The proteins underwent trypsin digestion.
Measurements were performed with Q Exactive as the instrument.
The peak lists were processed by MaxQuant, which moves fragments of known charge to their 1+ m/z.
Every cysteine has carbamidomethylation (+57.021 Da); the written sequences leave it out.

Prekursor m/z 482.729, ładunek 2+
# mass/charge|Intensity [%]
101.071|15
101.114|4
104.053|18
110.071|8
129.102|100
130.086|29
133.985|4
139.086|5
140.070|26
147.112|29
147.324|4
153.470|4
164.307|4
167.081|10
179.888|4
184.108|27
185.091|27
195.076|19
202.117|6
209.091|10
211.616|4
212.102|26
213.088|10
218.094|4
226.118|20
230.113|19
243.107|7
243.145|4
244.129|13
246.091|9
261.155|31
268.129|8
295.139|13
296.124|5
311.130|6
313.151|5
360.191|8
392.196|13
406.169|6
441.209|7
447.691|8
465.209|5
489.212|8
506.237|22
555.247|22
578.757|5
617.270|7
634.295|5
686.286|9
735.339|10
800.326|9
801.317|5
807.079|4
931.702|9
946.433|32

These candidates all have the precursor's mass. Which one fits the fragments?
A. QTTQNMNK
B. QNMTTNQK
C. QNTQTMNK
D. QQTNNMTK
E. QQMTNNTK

Answer: A

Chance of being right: 99%
Matched peaks: 101.071: a(1), 104.053: imm M, 129.102: y(1)-18, 130.086: y(1)-17, 147.112: y(1), 202.117: a(2), 212.102: b(2)-18, 213.088: b(2)-17, 218.094: internal NM-28, 230.113: b(2), 243.107: internal QN, 243.145: y(2)-18, 244.129: y(2)-17, 246.091: internal NM, 261.155: y(2), 313.151: b(3)-18, 392.196: y(3), 441.209: b(4)-18, 489.212: y(4)-17, 506.237: y(4), 555.247: b(5)-18, 617.270: y(5)-17, 634.295: y(5), 686.286: b(6)-18, 735.339: y(6), 800.326: b(7)-18, 801.317: b(7)-17